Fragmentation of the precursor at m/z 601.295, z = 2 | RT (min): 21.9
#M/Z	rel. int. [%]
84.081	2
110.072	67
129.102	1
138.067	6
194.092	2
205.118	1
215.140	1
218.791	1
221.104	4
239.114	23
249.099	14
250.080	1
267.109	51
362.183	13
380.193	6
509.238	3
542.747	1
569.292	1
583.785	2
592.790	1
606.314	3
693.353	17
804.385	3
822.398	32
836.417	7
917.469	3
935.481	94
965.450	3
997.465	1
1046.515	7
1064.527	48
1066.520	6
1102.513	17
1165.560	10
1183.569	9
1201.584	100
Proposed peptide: HEIESGRTSSV
Match confidence: confident
Elemental formula: C48H80N16O20; Theoretical neutral mass: 1200.5735 Da; Bonds covered: 7 of 10; Protein: GTP-binding protein 1 (GTPBP1, O00178); Residues: 201-211; Species: Homo sapiens; Residues whose order the peaks leave open: G6-S9
Fragment matches: 1201.584 -> precursor, 935.481 -> y9, 110.072 -> imm H, 267.109 -> b2, 1064.527 -> y10, 822.398 -> y8, 239.114 -> a2, 693.353 -> y7, 249.099 -> b2-H2O, 362.183 -> b3-H2O, 1046.515 -> y10-H2O, 380.193 -> b3, 804.385 -> y8-H2O, 606.314 -> y6, 917.469 -> y9-H2O, 509.238 -> b4, 205.118 -> y2, 592.790 -> precursor-NH3(2+), 997.465 -> b9, 542.747 -> b10(2+)

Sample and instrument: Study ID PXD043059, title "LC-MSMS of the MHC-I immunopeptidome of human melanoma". The sample was sourced from Homo sapiens. Conditions of this sample: extract: MHC class I immunoprecipitated peptides. The peptides were not produced by a protease digestion step. MS instrument: orbitrap.